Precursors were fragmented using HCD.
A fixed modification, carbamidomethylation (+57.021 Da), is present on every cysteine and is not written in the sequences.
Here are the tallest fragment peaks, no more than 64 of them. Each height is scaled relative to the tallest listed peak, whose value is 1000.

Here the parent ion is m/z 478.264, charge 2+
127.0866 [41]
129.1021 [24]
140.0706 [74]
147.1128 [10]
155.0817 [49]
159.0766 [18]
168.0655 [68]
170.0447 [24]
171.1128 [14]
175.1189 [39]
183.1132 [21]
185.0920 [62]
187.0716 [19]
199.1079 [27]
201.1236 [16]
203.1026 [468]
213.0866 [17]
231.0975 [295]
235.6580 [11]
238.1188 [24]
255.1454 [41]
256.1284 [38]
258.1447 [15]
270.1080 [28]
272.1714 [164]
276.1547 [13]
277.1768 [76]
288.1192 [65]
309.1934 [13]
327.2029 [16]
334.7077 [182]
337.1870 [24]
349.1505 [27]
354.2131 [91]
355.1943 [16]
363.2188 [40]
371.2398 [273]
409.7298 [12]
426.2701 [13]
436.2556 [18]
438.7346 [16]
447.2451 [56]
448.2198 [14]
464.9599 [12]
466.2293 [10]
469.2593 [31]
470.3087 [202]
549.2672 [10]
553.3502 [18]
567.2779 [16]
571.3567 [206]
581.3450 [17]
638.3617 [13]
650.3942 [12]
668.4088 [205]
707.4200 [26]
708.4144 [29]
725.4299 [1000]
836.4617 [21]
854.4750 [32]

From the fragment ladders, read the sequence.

With m/z 478.264 and charge 2+, the precursor has a neutral mass of 954.513 Da.

The y-ion series, read from the C-terminus, with a start of 19.018 (water plus a proton):
y1 175.1189: +156.1011 = R
y2 272.1714: +97.0525 = P
y3 371.2398: +99.0684 = V
y4 470.3087: +99.0689 = V
y5 571.3567: +101.0480 = T
y6 668.4088: +97.0521 = P
y7 725.4299: +57.0211 = G
y8 854.4750: +129.0451 = E
From: last y ion; to: whole peptide (MH+); difference: 101.05 = T

b ladder (N-terminus first), start = proton (1.007):
b2 231.0975: +230.0902 = a gap consistent with E + T, or M + V
b3 288.1192: +57.0217 = G

The peptide comes out as TEGPTVVPR, calculated mass 954.513 Da.

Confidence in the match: 0.99
Fragment assignments: {"725.43": "y7", "203.10": "a2", "231.10": "b2", "371.24": "y3", "571.36": "y5", "668.41": "y6", "470.31": "y4", "334.71": "y6++", "272.17": "y2", "354.21": "y3-NH3", "277.18": "y5-H2O++", "288.12": "b3", "155.08": "int. GP", "127.09": "int. GP-CO", "255.15": "y2-NH3", "363.22": "y7++", "175.12": "y1", "256.13": "int. GPT", "854.48": "y8", "469.26": "parent-H2O++", "270.11": "b3-H2O", "199.11": "int. PT", "707.42": "y7-H2O", "238.12": "int. GPT-H2O", "836.46": "y8-H2O", "183.11": "int. TV-H2O", "187.07": "int. EG", "159.08": "int. EG-CO", "553.35": "y5-H2O", "213.09": "b2-H2O", "201.12": "int. TV", "567.28": "b6-H2O", "171.11": "int. PT-CO", "650.39": "y6-H2O", "235.66": "y4++"}